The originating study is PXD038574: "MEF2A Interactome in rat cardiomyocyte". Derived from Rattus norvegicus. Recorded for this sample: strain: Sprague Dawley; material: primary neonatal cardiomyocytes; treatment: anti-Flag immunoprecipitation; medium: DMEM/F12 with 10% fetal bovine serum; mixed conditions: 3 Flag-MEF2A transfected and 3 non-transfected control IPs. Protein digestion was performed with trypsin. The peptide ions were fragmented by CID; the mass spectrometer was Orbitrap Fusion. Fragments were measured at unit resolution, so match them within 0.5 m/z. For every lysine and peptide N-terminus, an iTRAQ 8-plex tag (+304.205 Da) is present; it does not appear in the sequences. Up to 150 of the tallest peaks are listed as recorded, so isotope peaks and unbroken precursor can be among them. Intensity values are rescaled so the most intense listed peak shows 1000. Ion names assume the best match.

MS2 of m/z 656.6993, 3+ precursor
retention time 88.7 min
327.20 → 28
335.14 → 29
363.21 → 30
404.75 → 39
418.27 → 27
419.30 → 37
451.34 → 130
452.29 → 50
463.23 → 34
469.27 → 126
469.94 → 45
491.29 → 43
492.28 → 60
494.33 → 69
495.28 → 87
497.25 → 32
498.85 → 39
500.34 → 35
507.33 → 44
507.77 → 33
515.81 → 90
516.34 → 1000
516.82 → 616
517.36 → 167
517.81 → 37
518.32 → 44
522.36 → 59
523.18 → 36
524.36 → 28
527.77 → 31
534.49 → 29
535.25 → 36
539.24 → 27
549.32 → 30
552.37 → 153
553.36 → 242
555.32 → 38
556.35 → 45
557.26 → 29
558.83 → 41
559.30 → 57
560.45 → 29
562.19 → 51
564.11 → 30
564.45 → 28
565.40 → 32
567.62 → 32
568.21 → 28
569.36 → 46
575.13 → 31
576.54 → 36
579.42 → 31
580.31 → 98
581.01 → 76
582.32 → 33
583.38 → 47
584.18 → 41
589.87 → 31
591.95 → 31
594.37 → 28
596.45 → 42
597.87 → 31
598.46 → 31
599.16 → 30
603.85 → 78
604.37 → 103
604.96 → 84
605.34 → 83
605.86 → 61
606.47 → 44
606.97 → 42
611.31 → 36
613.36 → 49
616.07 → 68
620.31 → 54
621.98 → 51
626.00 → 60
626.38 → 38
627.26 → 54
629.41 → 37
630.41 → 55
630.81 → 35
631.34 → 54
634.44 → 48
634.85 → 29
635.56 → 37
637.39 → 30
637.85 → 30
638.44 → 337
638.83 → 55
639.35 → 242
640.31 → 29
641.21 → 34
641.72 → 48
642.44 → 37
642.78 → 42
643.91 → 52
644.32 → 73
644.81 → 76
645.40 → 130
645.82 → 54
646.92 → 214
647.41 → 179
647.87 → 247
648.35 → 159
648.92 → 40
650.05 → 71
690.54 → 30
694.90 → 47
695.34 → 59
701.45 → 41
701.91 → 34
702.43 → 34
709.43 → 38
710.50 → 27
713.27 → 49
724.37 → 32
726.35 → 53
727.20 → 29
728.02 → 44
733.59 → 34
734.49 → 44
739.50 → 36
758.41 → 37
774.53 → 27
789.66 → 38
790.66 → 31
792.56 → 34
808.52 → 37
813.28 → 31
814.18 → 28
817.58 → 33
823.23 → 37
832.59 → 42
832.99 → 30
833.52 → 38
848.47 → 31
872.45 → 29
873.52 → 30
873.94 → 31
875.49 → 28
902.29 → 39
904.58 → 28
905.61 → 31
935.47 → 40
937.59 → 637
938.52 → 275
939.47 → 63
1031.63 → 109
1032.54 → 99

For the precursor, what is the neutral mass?
Take the m/z, subtract 1.00728, multiply what remains by 3, and you get 1967.076 Da.

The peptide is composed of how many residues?
A total of 11 residues.

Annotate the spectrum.
* 418.27 = b1+
* 451.34 = y1+
* 452.29 = y1+ iso1
* 469.27 = b5++
* 516.34 = y6++
* 580.31 = y2+
* 645.40 = b3+
* 709.43 = y3+
* 808.52 = b4+
* 937.59 = b5+
* 938.52 = b5+ iso1
* 1031.63 = y6+

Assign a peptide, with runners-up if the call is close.
LVQYEPPQEEK
Confidence: almost certain, 99%

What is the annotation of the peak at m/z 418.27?
m/z 418.27: b1+, the first residue (L), charge 1+.

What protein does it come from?
RCG31143 (Mycbp, A6IS38), residues 90 to 100.

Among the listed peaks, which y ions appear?
y1, y2, y3 and y6.

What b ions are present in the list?
b1, b3, b4 and b5.